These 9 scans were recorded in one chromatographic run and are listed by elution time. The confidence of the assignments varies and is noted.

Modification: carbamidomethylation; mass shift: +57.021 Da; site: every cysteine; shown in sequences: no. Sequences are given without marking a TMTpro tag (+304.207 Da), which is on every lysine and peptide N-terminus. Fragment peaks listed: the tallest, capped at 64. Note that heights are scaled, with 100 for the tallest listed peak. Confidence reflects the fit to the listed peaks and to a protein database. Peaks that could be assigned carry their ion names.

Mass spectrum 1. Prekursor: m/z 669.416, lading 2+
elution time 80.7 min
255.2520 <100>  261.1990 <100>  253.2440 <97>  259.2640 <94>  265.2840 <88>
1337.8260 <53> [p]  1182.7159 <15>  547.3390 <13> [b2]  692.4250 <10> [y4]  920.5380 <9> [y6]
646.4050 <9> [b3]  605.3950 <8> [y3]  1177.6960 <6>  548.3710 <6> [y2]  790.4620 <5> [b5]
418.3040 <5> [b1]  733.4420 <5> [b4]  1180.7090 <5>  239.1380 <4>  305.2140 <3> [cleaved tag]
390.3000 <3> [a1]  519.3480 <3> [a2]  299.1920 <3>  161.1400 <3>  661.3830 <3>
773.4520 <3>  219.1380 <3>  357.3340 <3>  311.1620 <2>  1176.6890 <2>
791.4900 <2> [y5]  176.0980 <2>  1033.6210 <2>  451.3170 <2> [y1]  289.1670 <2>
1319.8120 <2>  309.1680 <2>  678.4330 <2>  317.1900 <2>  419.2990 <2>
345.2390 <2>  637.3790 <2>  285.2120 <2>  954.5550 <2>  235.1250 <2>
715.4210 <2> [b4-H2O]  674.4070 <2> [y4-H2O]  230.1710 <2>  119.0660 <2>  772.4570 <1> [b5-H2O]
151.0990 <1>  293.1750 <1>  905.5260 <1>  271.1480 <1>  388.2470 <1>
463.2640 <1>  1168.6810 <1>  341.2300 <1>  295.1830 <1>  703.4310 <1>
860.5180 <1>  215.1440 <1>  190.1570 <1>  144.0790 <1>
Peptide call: IEVSGPK
Conf.: 0.90
Lower-ranked matches: n/a
Modifications: only the fixed ones | Termini: one end was not made by the enzyme

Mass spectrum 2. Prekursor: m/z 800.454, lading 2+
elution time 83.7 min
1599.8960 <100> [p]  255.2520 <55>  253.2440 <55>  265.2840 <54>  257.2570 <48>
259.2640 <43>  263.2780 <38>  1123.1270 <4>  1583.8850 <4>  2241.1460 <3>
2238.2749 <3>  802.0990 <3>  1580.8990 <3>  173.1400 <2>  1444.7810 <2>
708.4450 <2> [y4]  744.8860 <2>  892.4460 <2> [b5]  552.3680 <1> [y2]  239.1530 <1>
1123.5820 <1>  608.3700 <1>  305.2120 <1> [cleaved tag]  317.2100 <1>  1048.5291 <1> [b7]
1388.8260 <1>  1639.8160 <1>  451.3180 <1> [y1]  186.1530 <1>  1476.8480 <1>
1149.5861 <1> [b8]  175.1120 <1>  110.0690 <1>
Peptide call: GNETWGVTK
Conf.: 0.40
Lower-ranked matches: none of these [0.60]

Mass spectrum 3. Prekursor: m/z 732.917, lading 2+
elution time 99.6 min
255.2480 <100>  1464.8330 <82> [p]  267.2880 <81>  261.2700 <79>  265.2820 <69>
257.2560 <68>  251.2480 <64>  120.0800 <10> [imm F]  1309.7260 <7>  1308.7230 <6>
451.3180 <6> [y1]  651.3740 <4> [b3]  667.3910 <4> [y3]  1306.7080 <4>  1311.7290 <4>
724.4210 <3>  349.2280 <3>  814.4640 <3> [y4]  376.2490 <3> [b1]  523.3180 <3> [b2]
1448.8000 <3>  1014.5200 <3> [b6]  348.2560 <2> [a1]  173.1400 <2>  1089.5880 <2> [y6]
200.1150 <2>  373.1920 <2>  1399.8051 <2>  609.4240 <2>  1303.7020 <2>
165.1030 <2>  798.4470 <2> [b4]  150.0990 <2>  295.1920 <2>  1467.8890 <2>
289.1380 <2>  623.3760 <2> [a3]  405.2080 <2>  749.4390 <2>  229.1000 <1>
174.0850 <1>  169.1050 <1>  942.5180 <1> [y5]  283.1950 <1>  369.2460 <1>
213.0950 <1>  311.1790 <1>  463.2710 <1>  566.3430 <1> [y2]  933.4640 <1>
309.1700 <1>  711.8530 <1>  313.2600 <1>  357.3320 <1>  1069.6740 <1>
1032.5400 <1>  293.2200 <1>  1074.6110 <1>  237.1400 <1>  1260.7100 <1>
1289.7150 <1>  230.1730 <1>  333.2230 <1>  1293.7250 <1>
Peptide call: AFQFTDK
Conf.: 0.85
Lower-ranked matches: none of these [0.15]
Modifications: only the fixed ones | Termini: one end was not made by the enzyme

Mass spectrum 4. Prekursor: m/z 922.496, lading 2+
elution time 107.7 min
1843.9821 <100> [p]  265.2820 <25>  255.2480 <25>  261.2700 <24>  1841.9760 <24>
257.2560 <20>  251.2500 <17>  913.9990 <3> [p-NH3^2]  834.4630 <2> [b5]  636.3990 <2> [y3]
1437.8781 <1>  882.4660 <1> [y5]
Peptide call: PLFGDQMDNAK
Conf.: 0.90
Lower-ranked matches: n/a
Modifications: only the fixed ones | Termini: one end was not made by the enzyme

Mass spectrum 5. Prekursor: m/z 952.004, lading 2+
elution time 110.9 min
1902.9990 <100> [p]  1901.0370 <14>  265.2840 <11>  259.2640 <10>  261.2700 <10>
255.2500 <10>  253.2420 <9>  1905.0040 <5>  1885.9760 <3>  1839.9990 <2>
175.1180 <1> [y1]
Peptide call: GNLLNDMTPAVNPSR
Conf.: 0.60
Lower-ranked matches: none of these [0.40]

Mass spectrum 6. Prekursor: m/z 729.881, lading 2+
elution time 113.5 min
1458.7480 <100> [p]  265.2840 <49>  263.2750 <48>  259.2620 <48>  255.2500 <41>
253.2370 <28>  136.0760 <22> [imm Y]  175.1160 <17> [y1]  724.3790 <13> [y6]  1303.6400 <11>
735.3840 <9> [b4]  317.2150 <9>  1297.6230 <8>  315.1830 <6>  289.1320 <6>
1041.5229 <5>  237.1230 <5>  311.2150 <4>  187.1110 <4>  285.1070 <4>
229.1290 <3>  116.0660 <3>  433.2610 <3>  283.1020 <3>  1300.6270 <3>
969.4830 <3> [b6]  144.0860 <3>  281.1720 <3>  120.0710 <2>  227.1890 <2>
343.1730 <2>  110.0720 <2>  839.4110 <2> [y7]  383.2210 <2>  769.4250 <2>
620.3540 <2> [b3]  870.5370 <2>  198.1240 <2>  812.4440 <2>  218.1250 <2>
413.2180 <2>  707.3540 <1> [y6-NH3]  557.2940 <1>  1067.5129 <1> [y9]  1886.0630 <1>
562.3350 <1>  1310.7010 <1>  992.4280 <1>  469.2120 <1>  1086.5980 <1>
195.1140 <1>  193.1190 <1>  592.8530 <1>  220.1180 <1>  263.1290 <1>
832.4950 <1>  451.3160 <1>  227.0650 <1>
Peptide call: SVEDYAAMLR
Conf.: 0.70
Lower-ranked matches: none of these [0.30]

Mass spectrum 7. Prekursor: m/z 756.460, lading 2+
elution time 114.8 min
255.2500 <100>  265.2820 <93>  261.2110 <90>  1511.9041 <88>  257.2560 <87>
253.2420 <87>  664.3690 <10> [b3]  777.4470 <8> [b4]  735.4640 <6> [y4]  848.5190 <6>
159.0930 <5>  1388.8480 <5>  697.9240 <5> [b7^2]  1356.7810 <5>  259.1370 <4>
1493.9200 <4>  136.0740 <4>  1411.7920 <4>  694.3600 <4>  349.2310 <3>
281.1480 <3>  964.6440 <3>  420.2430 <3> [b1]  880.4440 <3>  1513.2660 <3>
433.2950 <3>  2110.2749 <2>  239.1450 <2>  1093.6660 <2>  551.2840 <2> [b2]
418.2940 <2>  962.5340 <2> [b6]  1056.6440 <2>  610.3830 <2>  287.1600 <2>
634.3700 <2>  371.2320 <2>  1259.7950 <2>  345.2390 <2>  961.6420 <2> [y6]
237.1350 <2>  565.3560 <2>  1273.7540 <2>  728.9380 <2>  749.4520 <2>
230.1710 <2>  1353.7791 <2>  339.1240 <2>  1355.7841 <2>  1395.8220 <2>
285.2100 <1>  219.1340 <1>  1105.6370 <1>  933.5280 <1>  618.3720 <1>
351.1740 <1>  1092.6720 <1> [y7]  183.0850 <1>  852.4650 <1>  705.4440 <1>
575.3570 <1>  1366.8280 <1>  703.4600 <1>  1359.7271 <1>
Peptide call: DMLLANKV
Conf.: 0.80
Lower-ranked matches: none of these [0.20]

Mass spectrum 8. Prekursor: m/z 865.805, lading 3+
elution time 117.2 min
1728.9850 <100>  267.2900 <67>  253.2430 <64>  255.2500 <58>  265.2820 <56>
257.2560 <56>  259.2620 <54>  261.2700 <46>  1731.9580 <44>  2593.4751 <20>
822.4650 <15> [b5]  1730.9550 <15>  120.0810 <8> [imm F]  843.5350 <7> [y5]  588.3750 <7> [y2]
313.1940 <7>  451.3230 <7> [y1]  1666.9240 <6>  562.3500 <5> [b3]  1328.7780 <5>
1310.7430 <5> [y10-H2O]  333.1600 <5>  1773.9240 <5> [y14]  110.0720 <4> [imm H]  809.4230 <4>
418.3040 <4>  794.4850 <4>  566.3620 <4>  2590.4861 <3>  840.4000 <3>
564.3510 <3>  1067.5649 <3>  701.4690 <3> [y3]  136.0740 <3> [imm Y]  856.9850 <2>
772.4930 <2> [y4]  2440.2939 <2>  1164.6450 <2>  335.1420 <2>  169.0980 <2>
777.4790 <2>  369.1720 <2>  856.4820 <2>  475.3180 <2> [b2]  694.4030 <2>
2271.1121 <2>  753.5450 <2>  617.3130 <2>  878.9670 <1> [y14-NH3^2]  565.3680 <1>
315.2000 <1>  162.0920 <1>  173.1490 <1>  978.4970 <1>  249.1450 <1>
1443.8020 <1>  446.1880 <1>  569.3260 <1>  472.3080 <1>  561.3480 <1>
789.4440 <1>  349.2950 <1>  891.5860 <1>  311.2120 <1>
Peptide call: AVSPYPSFNPSSDVAALHK
Conf.: 0.90
Lower-ranked matches: n/a
Modifications: only the fixed ones | Termini: one end was not made by the enzyme

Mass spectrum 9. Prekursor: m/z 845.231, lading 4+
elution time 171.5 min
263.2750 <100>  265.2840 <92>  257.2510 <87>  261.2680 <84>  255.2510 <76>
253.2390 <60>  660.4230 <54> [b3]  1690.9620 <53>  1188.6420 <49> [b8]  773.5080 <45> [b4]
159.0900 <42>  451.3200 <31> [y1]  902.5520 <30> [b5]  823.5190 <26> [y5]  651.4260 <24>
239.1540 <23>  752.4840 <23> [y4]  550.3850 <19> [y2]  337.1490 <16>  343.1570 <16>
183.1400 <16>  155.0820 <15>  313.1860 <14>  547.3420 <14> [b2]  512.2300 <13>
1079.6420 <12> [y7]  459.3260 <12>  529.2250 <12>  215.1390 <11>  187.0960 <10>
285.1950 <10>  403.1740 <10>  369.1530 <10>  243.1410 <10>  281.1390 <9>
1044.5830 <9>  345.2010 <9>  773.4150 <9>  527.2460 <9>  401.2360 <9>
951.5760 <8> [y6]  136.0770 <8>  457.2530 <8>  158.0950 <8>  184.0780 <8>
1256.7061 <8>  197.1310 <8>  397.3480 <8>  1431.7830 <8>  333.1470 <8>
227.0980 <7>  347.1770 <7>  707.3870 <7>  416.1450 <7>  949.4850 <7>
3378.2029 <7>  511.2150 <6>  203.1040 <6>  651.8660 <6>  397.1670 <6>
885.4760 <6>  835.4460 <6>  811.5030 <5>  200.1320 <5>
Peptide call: ELILEGNDIELVSNSAALIQQATTVK
Conf.: 0.90
Lower-ranked matches: n/a
Modifications: only the fixed ones | Termini: one end was not made by the enzyme

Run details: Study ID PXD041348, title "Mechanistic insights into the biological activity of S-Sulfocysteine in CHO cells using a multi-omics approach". Organism: Cricetulus griseus. Sample details: run type: fraction series; strain: CHO-K1 GS; material: cells; extract: tryptic peptides, high pH reversed-phase fraction; fraction: fraction 3. The peptides result from digestion with trypsin. The mass spectrometer was timsTOF Pro.